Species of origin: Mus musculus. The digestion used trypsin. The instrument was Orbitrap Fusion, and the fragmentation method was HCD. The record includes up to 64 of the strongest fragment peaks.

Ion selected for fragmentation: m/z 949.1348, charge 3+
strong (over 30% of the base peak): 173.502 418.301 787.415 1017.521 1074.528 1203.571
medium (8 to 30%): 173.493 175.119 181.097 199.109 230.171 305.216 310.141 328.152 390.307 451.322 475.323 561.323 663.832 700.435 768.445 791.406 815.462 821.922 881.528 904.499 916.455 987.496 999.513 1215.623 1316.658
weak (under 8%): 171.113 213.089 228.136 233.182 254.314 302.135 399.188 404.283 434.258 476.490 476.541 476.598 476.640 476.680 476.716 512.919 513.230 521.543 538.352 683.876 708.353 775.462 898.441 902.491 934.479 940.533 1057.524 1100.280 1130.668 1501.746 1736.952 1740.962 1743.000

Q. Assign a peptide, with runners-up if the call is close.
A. (tmtpro)-LGPQDSDPTEANLESAEPELC(cam)IR
Chance of being right: 99%
Other possibilities: none found

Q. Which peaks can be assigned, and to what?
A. y1 175.119, y4 561.323, y6 787.415, y7 916.455, y8 987.496, y9 1074.528, y10 1203.571, y11 1316.658, y13 1501.746, b1 418.301, b2 475.323, b4 700.435, b5 815.462, b6 902.491, b7 1017.521, b9 1215.623, y7-H2O 898.441, b7-H2O 999.513, a1 390.307, internal PT-CO 171.113, internal PT-H2O 181.097, internal PT 199.109, internal DP 213.089, internal NL 228.136, internal TEA 302.135, internal PTE-H2O 310.141, internal PTE 328.152, internal PTEA 399.188, internal PTEAN 513.230, cleaved tag 305.216
Likely co-fragmented peptide: (tmtpro)-EVEELILTESK(tmtpro), charge 2, m/z 949.55; its peaks: y1 451.322, y2 538.352, y4 768.445, y5 881.528, b5 904.499, b7 1130.668